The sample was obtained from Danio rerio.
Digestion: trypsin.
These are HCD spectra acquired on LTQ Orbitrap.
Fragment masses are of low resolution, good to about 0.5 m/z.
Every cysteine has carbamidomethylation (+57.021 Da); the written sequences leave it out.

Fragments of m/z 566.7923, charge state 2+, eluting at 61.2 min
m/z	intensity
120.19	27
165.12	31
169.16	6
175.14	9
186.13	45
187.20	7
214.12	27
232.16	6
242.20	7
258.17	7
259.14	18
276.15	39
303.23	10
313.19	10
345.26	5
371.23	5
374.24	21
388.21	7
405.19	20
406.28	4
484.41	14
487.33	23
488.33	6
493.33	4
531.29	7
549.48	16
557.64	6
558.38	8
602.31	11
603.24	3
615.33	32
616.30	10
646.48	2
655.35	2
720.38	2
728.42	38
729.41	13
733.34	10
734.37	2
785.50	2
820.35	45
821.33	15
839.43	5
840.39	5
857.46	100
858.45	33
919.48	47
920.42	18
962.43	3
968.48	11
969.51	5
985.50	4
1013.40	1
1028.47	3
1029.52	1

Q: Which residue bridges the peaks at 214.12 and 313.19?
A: Between the peaks lies a gap of 99.07, matching valine (V), for which the residue mass is 99.07.

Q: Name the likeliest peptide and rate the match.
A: NVVSMAADVAR (confidence 0.99)

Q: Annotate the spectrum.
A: {"175.14": "y1", "345.26": "y3", "733.34": "y7", "820.35": "y8", "919.48": "y9", "214.12": "b2", "313.19": "b3", "655.35": "b7-H2O", "186.13": "a2", "602.31": "y6 or b6", "734.37": "y7 13C", "821.33": "y8 13C", "920.42": "y9 13C"}

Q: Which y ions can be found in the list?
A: y1, y3, y7, y8 and y9.

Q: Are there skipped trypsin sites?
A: No site was missed.

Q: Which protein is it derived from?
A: Glutathione hydrolase 7 isoform X1 (ggt7, A0AC58ING3), residues 257 to 267.

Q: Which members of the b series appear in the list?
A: b2 and b3.